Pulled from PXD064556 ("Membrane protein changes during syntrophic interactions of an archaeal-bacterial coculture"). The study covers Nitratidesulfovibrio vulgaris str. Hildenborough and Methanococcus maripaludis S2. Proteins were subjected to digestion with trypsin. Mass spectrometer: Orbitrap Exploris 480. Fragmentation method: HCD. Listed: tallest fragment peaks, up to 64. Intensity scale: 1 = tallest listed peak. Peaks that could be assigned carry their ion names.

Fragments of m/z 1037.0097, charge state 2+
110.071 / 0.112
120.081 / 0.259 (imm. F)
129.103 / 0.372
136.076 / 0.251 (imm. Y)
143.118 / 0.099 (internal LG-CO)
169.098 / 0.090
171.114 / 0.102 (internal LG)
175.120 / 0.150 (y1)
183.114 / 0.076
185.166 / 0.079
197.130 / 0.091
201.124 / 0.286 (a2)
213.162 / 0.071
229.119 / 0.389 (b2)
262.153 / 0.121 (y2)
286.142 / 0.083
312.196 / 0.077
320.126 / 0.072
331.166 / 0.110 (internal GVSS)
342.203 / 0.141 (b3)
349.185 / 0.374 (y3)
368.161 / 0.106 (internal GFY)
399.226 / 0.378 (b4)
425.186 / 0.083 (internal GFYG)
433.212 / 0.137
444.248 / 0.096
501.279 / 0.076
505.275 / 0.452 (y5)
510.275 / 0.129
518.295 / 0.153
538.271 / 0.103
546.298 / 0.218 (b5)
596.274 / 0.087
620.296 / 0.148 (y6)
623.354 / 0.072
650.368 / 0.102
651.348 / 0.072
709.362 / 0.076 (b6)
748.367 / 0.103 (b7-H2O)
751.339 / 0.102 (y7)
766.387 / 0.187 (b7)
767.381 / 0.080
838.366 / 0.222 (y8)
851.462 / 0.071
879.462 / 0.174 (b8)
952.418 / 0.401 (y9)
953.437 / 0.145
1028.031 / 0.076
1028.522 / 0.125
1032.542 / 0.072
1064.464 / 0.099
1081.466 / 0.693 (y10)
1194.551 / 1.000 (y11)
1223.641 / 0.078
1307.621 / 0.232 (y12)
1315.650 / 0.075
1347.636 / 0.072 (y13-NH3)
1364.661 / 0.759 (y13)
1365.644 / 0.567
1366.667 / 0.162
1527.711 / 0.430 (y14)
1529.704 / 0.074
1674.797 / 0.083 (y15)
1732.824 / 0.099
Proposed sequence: DLLGFYGIIENSMDGVSSR
Conf.: very strong, 99%
Chemical formula: C90H141N23O31S; Calculated monoisotopic mass: 2071.9885 Da; Error: +7.9 ppm; Intensity explained: 68%; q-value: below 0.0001; Protein match: Argininosuccinate lyase (argH, O74026); Location: 214-232; Species: Methanococcus maripaludis; Order not fixed by the main ion series: D1-L2, G15-V16